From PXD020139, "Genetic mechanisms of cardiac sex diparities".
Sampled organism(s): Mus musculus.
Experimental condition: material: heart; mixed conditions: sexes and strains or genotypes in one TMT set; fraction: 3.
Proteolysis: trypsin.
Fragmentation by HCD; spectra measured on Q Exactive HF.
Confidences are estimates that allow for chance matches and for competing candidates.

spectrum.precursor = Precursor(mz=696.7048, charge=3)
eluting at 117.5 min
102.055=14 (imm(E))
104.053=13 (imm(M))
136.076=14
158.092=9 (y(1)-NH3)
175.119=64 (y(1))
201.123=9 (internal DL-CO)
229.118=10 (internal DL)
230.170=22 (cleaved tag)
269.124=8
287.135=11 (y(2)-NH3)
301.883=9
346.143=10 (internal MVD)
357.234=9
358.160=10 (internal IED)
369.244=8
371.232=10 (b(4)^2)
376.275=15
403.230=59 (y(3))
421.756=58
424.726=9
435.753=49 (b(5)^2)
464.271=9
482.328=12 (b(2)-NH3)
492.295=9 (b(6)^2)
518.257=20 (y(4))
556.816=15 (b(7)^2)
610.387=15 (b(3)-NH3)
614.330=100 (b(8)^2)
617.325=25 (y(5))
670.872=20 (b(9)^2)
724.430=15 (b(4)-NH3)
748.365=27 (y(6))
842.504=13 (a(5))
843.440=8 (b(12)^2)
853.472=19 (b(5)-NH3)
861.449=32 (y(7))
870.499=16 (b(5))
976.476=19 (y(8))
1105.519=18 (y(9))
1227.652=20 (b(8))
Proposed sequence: (tmt)-RLQNEIEDLMVDVER
Posterior probability: 99%
PTMs: a TMT 6/10/11-plex tag on the N-terminus | Elemental formula: C85[13C]4H151N24[15N]O30S | Monoisotopic mass: 2087.0884 Da | Precursor error: +2.0 ppm | Intensity explained: 83% | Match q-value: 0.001 | Neutral mass: 2087.093 Da | Peptide ends: one end was not made by the enzyme